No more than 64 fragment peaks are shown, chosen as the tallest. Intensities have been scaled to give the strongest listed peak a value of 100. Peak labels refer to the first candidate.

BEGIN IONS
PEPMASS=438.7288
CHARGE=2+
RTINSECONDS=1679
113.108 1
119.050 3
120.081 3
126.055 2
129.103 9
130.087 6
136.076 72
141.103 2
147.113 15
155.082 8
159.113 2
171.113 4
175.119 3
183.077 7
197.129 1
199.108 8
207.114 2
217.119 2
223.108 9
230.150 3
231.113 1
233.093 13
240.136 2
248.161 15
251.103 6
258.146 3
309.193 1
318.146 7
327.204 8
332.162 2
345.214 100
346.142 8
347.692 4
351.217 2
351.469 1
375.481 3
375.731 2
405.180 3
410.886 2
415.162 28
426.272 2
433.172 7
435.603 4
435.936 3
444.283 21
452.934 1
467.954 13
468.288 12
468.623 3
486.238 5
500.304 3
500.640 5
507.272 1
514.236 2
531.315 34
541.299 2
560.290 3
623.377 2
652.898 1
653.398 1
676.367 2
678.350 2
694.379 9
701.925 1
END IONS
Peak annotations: y1 (147.113); y2 (248.161); y3 (345.214); y4 (444.283); y5 (531.315); y6 (694.379); y6++ (347.692); b2 (183.077); b3 (346.142); b4 (433.172); y1-H2O (129.103); y1-NH3 (130.087); y2-H2O (230.150); y3-H2O (327.204); y4-H2O (426.272); y6-H2O (676.367); b4-H2O (415.162); b5-H2O (514.236); a2 (155.082); a3 (318.146); a4 (405.180); int. PT-CO (171.113); int. VP (197.129); int. PT (199.108); int. YS-CO (223.108); int. YS-H2O (233.093); int. YS (251.103); Y immonium (136.076)
Likeliest peptide: (pyro)-QAYSVPTK - near certain, 99%
Molecular formula: C40H61N9O13 | Matched intensity: 80% | Cleavages seen: 6 of 7 | Protein's organism: Homo sapiens | Observed mass: 875.443 Da | Order taken from the database: Q1-A2

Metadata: Species of origin: Homo sapiens. Spectra were acquired by HCD fragmentation.